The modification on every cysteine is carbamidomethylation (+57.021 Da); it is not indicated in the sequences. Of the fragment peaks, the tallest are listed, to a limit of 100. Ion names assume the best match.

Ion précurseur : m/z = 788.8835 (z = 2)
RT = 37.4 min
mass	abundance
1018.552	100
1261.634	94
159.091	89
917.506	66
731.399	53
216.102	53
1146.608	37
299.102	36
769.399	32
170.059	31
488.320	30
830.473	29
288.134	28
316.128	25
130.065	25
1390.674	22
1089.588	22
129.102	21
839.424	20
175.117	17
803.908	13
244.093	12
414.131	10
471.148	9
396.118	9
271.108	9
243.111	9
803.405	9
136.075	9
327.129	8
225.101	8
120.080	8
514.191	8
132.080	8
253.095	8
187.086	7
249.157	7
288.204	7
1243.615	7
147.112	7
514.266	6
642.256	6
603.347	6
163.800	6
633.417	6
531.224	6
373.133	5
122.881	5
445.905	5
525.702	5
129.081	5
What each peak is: 175.117 [y1 +R], 288.204 [y2 +I], 488.320 [y4 +TV], 603.347 [y5 +D], 731.399 [y6 +Q], 830.473 [y7 +V], 917.506 [y8 +S], 1018.552 [y9 +T], 1089.588 [y10 +A], 1146.608 [y11 +G], 1261.634 [y12 +D], 1390.674 [y13 +E], 316.128 [b2 +WE], 1243.615 [y12-H2O], 642.256 [b6-H2O], 288.134 [a2], 244.093 [internal-QD], 373.133 [internal-EDGA], 159.091 [imm(W)]
Possible peptides:
1. WEDGATSVQDTVIR - firm
PTMs: none; Precursor mass error: -0.3 ppm; Bonds covered: 12 of 13; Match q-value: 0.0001; From protein: HEAT repeat-containing protein (TGGT1_290340, S7UP74); Location: 394-407; Organism: Toxoplasma gondii; Precursor neutral mass: 1575.752 Da

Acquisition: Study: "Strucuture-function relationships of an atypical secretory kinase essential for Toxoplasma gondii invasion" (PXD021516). The sample was prepared from Toxoplasma gondii GT1. Digestion protease: trypsin. The data come from Q Exactive Plus.